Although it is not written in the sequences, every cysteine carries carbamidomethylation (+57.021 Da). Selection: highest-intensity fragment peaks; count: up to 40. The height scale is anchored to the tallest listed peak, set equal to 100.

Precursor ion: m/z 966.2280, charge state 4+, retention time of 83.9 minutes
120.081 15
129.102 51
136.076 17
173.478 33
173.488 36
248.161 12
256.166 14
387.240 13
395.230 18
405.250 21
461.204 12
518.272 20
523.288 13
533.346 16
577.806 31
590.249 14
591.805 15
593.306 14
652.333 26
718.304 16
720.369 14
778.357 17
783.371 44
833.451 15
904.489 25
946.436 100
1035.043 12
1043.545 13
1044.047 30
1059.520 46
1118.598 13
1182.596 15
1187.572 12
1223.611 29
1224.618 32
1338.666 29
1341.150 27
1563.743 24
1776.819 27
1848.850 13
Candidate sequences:
1) KYLKPSGNM[+15.9949]FPTIGDVHLAPFTDEQLYMEQFTK [0.90]
PTMs: oxidation on M9 | Formula: C177H265N41O52S2 | Error: +0.9 ppm | Explained intensity: 61% | Bond coverage: 13 of 32 | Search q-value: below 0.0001 | Species: Homo sapiens
Fragment ions:
946.436  y7
129.102  y1-H2O
1059.520  y8
783.371  y6
1044.047  b19 2+ isotope
1776.819  y14
652.333  y5
405.250  b3
518.272  b9 2+
395.230  y3
136.076  immonium Y
533.346  b4
718.304  internal PFTDEQ
591.805  b10 2+
1182.596  b10
120.081  immonium F
590.249  internal PFTDE
1043.545  b19 2+
523.288  y4
1118.598  b10-CH4SO
387.240  b3-H2O
461.204  internal PFTD
1187.572  y9
248.161  y2

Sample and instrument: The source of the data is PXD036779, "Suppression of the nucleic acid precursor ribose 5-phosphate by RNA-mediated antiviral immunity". Material from Homo sapiens was analysed. Sample conditions: strain: HEK293 (PKR suppressed); material: cells; time: 48 h after transfection; extract: GFP-Trap pull-down, tryptic digest. Protease: trypsin. The spectra were recorded on Orbitrap Fusion.